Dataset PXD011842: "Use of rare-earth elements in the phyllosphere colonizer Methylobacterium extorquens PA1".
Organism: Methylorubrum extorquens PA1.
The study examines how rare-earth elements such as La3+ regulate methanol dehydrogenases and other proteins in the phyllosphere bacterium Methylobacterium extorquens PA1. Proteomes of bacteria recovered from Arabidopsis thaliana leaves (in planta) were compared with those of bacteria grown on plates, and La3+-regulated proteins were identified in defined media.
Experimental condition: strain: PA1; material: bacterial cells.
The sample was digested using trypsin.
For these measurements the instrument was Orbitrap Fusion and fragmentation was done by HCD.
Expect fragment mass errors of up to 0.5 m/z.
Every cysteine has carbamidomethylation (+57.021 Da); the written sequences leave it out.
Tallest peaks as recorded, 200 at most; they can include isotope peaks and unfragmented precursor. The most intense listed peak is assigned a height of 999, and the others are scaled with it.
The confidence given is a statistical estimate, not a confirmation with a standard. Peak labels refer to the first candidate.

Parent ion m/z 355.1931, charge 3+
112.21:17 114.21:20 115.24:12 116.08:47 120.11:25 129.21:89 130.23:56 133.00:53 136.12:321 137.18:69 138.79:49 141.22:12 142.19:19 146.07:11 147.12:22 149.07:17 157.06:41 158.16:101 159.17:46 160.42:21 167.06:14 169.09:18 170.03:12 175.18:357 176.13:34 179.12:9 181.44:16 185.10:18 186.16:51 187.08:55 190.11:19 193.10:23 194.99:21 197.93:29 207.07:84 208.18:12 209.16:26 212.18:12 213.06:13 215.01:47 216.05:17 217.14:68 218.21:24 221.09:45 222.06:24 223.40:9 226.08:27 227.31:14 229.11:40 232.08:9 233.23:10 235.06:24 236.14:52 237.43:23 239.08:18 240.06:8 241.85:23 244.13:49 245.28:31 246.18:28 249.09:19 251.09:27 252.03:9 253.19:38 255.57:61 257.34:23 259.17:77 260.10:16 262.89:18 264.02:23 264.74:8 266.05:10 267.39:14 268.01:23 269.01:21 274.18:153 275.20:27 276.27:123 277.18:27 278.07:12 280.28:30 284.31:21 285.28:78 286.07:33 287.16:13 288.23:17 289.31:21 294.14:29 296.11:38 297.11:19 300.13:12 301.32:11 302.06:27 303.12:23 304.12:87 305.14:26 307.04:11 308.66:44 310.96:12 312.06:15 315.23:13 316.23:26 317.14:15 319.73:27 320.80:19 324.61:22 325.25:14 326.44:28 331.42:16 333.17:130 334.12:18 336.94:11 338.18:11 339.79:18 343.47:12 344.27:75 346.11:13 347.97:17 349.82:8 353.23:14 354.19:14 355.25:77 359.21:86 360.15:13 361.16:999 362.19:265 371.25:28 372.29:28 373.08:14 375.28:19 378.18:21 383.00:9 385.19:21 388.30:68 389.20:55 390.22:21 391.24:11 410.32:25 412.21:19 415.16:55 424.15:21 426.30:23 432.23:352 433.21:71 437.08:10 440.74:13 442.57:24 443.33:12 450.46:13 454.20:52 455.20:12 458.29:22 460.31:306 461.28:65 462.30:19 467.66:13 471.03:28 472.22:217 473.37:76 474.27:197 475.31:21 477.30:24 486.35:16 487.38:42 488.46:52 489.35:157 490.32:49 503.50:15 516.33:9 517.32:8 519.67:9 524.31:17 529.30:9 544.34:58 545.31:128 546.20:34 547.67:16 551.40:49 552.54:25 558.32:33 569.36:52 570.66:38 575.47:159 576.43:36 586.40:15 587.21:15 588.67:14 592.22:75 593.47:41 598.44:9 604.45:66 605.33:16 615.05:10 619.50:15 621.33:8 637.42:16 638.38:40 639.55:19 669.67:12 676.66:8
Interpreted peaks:
- y1, 175.18
- y2, 274.18
- y4, 489.35
- b2, 304.12
- b4, 460.31
- b5, 575.47
- y1-NH3, 158.16
- y4-NH3, 472.22
- a1, 129.21
- a2, 276.27
- a3, 333.17
- y3 or b3, 361.16
- immonium F, 120.11
- b4 13C, 461.28
- y4-NH3 13C, 473.37
- y4 13C, 490.32
- b5 13C, 576.43
Likeliest peptide: RFGVDQSVR
How sure: 0.99
Could also be: none close
Calculated monoisotopic mass: 1062.5570 Da
Precursor mass error: +0.4 ppm
Intensity explained: 34%
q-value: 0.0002
Stretches of unproven order: R1-F2, G3-V4, Q6-S7